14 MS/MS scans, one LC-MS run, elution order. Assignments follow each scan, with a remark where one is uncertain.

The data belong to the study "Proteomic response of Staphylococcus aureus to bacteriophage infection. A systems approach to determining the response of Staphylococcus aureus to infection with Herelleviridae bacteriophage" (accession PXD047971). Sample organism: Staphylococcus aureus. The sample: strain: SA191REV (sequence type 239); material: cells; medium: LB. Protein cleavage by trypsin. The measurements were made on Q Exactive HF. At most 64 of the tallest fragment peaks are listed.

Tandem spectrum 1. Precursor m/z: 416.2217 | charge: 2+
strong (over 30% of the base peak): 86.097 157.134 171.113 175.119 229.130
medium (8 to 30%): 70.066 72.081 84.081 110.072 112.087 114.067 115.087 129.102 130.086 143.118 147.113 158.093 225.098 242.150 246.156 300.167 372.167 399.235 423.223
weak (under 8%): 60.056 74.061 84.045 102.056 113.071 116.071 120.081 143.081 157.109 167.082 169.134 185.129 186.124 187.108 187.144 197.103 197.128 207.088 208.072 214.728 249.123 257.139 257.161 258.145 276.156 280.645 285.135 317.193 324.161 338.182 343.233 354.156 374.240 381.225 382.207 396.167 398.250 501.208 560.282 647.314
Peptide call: ALSHFEK [likely]
Fragment ions: 84.05 (imm. E-H2O) | 84.08 (imm. K-NH3) | 86.10 (imm. L/I) | 102.06 (imm. E) | 110.07 (imm. H) | 120.08 (imm. F) | 129.10 (y1-H2O) | 130.09 (y1-NH3) | 147.11 (y1) | 157.13 (a2) | 185.13 (b2) | 258.15 (y2-H2O) | 276.16 (y2) | 280.65 (y4(2+)) | 324.16 (y5(2+)) | 338.18 (internal-LSH) | 354.16 (internal-SHF-H2O) | 372.17 (internal-SHF) | 423.22 (y3) | 501.21 (internal-SHFE) | 560.28 (y4) | 647.31 (y5)

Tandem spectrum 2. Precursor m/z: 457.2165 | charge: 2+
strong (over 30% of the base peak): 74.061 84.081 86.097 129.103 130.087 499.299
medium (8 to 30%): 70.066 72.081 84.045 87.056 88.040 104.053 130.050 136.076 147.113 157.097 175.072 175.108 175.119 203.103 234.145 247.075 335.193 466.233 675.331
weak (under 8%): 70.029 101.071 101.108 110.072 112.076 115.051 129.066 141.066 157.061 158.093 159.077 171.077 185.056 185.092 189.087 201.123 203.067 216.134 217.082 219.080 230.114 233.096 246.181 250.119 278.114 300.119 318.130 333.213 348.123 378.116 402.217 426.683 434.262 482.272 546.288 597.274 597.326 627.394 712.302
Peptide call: DSNYTSVK [very likely]
Fragment ions: 72.08 (imm. V) | 74.06 (imm. T) | 84.08 (imm. K-NH3) | 87.06 (imm. N) | 88.04 (a1) | 101.11 (imm. K) | 129.10 (y1-H2O) | 130.09 (y1-NH3) | 136.08 (imm. Y) | 147.11 (y1) | 175.07 (a2) | 185.06 (b2-H2O) | 203.07 (b2) | 246.18 (y2) | 333.21 (y3) | 434.26 (y4) | 597.33 (y5)
Probable second peptide in the scan: TTDMMTSK, charge 2, m/z 457.70; its peaks: 203.10 (b2) | 234.15 (y2) | 318.13 (b3) | 335.19 (y3) | 466.23 (y4) | 597.27 (y5) | 712.30 (y6)

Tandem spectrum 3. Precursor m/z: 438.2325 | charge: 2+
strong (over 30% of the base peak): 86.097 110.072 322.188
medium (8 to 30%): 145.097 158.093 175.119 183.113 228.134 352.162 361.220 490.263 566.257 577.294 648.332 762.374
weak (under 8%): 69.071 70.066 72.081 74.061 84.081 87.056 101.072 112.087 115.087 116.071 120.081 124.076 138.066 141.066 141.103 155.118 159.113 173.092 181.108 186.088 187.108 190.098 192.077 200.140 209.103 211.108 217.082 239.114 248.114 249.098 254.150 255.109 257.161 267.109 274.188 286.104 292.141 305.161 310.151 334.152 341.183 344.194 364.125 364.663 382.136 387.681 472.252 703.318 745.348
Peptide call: LNASEVSR [likely]
Fragment ions: 72.08 (imm. V) | 86.10 (imm. L/I) | 87.06 (imm. N) | 112.09 (imm. R-NH3) | 158.09 (y1-NH3) | 159.11 (internal-VS-CO) | 175.12 (y1) | 186.09 (internal-NA) | 187.11 (internal-VS) | 200.14 (a2) | 211.11 (b2-NH3) | 217.08 (internal-SE) | 228.13 (b2) | 344.19 (y3-NH3) | 361.22 (y3) | 472.25 (y4-H2O) | 490.26 (y4) | 577.29 (y5) | 648.33 (y6) | 745.35 (y7-NH3) | 762.37 (y7)

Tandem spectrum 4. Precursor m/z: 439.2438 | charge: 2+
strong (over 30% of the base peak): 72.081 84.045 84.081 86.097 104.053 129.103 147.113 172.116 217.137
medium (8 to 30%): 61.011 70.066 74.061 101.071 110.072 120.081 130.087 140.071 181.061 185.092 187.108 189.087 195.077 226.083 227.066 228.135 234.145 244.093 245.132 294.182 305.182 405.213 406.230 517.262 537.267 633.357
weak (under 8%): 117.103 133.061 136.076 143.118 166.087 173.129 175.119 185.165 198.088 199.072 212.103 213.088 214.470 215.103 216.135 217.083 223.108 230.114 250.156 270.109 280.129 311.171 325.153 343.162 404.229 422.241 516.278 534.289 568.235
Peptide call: none found

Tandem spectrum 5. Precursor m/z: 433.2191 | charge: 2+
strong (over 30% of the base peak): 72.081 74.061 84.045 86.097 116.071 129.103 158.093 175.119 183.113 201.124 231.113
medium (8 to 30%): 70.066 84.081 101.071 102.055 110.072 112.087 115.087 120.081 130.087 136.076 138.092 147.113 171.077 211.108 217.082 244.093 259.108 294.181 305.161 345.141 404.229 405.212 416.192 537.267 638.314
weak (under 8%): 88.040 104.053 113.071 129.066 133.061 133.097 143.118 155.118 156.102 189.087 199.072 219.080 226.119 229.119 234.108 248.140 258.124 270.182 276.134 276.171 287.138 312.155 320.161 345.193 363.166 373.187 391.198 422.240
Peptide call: not identified

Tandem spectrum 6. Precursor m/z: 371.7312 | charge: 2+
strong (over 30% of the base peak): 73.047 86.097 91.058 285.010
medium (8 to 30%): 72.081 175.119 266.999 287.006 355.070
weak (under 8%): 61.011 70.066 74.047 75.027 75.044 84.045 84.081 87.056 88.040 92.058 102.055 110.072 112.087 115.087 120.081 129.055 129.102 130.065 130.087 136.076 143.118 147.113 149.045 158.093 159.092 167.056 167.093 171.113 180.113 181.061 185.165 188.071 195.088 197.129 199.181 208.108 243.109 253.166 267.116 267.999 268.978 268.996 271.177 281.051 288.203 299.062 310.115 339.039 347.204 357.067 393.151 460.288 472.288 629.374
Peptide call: LGGGGLIR [toss-up]
Fragment ions: 86.10 (imm. L/I) | 112.09 (imm. R-NH3) | 143.12 (a2) | 158.09 (y1-NH3) | 171.11 (b2) | 175.12 (y1) | 271.18 (y2-NH3) | 288.20 (y2) | 629.37 (y7)

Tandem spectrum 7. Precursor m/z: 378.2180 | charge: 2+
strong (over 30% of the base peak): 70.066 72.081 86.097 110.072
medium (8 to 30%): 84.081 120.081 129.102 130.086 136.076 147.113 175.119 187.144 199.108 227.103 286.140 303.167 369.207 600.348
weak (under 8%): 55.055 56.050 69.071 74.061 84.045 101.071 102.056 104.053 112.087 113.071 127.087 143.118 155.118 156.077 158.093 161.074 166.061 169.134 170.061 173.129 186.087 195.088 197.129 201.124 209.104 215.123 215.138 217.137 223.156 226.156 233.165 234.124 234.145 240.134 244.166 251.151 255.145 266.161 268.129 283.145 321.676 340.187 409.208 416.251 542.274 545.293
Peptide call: unknown

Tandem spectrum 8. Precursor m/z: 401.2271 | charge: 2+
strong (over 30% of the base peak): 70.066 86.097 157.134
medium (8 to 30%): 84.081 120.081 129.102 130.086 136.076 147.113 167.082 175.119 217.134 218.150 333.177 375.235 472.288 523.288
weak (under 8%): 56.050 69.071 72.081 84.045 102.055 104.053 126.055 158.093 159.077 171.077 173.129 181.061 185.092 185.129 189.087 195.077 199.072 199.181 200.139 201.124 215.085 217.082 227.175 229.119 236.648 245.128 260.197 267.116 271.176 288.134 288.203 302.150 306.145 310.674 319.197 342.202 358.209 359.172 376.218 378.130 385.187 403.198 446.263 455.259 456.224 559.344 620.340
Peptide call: ESLPSIR [likely]
Fragment ions: 70.07 (imm. P) | 84.05 (imm. E-H2O) | 86.10 (imm. L/I) | 102.06 (a1) | 158.09 (y1-NH3) | 175.12 (y1) | 189.09 (a2) | 199.07 (b2-H2O) | 217.08 (b2) | 236.65 (y4(2+)) | 271.18 (y2-NH3) | 288.20 (y2) | 358.21 (y3-NH3) | 375.24 (y3) | 455.26 (y4-NH3) | 472.29 (y4)

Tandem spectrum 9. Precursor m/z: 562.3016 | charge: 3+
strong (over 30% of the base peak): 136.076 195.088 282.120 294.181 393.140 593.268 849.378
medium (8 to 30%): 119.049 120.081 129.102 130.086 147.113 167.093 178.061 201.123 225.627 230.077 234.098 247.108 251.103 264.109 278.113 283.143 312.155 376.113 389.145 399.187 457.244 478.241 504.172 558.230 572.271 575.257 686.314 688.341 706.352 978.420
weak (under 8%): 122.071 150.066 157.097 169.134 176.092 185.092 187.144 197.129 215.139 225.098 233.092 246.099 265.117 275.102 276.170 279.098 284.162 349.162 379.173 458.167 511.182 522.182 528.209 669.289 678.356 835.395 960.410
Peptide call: unassigned

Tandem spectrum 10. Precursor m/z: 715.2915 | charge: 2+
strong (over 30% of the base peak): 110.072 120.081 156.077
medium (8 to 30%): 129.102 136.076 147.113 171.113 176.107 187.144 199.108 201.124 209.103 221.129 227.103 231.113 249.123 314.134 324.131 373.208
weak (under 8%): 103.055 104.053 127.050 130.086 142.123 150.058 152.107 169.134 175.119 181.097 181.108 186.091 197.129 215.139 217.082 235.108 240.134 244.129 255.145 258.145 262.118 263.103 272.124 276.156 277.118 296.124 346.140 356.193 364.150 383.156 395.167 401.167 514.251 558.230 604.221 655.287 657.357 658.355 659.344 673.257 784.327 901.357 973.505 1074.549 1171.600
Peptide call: FTDIDYAHADMM [toss-up]
Fragment ions: 104.05 (imm. M) | 110.07 (imm. H) | 120.08 (imm. F) | 136.08 (imm. Y) | 150.06 (y1) | 221.13 (a2) | 231.11 (b2-H2O) | 249.12 (b2) | 324.13 (internal-HAD) | 346.14 (b3-H2O) | 364.15 (b3) | 395.17 (internal-AHAD) | 604.22 (y5)

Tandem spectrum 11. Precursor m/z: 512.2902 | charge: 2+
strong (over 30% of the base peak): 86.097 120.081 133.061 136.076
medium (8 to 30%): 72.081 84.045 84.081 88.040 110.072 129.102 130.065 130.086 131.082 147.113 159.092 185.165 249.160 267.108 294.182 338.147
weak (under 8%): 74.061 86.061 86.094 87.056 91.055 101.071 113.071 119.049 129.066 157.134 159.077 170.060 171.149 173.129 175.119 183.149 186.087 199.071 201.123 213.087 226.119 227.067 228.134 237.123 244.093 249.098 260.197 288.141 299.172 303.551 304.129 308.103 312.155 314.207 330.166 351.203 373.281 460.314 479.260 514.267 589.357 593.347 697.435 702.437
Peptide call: GTYIESLLK [near certain]
Fragment ions: 74.06 (imm. T) | 84.05 (imm. E-H2O) | 84.08 (imm. K-NH3) | 86.10 (imm. L/I) | 129.10 (y1-H2O) | 130.09 (y1-NH3) | 131.08 (a2) | 136.08 (imm. Y) | 147.11 (y1) | 159.08 (b2) | 260.20 (y2) | 304.13 (b3-H2O) | 312.16 (internal-IES-H2O) | 314.21 (internal-SLL) | 330.17 (internal-IES) | 373.28 (y3) | 460.31 (y4) | 589.36 (y5) | 702.44 (y6)

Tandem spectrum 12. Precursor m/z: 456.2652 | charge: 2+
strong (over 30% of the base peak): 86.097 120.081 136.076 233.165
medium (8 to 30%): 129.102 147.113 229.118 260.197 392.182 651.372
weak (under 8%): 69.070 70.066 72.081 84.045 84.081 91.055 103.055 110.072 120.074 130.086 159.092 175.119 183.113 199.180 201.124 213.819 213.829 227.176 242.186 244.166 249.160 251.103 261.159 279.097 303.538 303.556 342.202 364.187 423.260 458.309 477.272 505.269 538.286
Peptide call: FILDYIK [very likely]
Fragment ions: 84.08 (imm. K-NH3) | 86.10 (imm. L/I) | 120.08 (imm. F) | 129.10 (y1-H2O) | 130.09 (y1-NH3) | 136.08 (imm. Y) | 147.11 (y1) | 199.18 (internal-IL-CO) | 201.12 (internal-LD-CO) | 227.18 (internal-IL) | 229.12 (internal-LD) | 233.17 (a2) | 242.19 (y2-H2O) | 251.10 (internal-DY-CO) | 260.20 (y2) | 261.16 (b2) | 279.10 (internal-DY) | 342.20 (internal-ILD) | 392.18 (internal-LDY) | 423.26 (y3) | 505.27 (internal-ILDY) | 538.29 (y4) | 651.37 (y5)

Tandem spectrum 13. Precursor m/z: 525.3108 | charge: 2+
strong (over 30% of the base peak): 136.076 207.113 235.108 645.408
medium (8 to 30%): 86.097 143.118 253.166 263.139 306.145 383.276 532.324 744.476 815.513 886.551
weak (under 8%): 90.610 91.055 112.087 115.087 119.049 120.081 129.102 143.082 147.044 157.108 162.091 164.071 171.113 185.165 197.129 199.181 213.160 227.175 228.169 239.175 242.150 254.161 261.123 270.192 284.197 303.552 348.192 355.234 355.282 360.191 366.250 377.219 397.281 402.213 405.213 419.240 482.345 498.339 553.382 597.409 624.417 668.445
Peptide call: unknown

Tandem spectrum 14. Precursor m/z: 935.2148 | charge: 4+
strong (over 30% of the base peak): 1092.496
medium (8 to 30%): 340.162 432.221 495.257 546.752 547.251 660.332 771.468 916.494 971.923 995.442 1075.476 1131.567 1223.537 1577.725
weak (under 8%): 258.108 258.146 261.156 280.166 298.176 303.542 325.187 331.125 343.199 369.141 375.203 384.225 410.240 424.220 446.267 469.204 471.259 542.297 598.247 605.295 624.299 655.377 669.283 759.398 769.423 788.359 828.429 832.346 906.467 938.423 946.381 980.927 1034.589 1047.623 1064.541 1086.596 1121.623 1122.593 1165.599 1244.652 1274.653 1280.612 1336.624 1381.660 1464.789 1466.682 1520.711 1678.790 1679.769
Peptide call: unknown
Seems to contain ions of: ALAQSAINFIGMGVSGGEIGALTGPSLMPGGQEEAYNK, charge 4, m/z 934.72; its peaks: 261.16 (y2) | 384.23 (b4) | 424.22 (y3) | 471.26 (b5) | 495.26 (y4) | 542.30 (b6) | 624.30 (y5) | 655.38 (b7) | 769.42 (b8) | 916.49 (b9) | 938.42 (y8) | 995.44 (y9) | 1086.60 (b11) | 1092.50 (y10) | 1223.54 (y11) | 1274.65 (b13) | 1336.62 (y12) | 1520.71 (y14) | 1577.73 (y15)